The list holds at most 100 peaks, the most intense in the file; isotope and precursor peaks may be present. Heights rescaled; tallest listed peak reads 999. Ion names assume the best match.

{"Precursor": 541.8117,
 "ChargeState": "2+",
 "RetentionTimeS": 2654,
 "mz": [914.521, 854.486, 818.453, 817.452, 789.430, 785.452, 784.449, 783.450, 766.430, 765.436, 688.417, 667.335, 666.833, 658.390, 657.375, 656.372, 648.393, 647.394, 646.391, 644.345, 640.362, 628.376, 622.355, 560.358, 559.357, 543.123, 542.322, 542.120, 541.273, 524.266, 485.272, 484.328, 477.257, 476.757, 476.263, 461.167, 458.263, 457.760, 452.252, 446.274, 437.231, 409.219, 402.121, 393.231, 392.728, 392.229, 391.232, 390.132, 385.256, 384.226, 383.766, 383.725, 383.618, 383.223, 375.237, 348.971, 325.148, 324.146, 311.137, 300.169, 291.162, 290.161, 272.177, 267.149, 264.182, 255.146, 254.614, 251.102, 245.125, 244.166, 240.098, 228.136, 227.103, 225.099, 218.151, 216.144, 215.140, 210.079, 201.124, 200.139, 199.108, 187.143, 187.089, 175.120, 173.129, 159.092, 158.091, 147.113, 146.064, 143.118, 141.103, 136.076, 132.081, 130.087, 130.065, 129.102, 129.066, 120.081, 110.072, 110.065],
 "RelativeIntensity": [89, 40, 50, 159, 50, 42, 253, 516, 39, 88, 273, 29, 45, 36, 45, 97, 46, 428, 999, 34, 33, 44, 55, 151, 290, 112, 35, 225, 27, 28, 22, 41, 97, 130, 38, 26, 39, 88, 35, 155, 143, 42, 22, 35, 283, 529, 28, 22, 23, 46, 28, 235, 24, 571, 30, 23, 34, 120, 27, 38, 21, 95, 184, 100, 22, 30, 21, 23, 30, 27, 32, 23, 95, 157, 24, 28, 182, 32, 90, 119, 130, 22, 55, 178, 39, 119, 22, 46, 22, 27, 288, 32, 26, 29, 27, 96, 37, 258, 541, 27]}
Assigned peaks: 110.07 -> imm(H), 158.09 -> y1-NH3, 159.09 -> imm(W), 173.13 -> SL-CO internal, 175.12 -> y1, 201.12 -> SL internal, 225.10 -> HS internal, 245.13 -> y2-NH3, 272.18 -> a2, 300.17 -> b2, 324.15 -> WH internal, 325.15 -> WH internal isotope, 375.24 -> y3, 383.22 -> y7-H2O++, 383.73 -> y7-H2O++ isotope, 384.23 -> y7-H2O++ 2nd isotope, 392.23 -> y7++, 392.73 -> y7++ isotope, 393.23 -> y7++ 2nd isotope, 409.22 -> HSLA internal, 437.23 -> b3, 446.27 -> y4, 476.26 -> y8-H2O++, 476.76 -> y8-NH3++, 477.26 -> y8-NH3++ isotope, 485.27 -> y8++, 524.27 -> b4, 559.36 -> y5, 560.36 -> y5 isotope, 628.38 -> y6-H2O, 646.39 -> y6, 647.39 -> y6 isotope, 648.39 -> y6 2nd isotope, 765.44 -> y7-H2O, 783.45 -> y7, 784.45 -> y7 isotope, 785.45 -> y7 2nd isotope
Candidate: LWHSLALSR (confidence 99%)
Molecular formula: C50H79N15O12; Calculated monoisotopic mass: 1081.6033 Da; Precursor mass error: +5.2 ppm; Protein's organism: Homo sapiens; Precursor neutral mass: 1081.609 Da; Stretches of unproven order: L7-S8

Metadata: The sample was obtained from Homo sapiens. For these spectra the fragmentation method was HCD.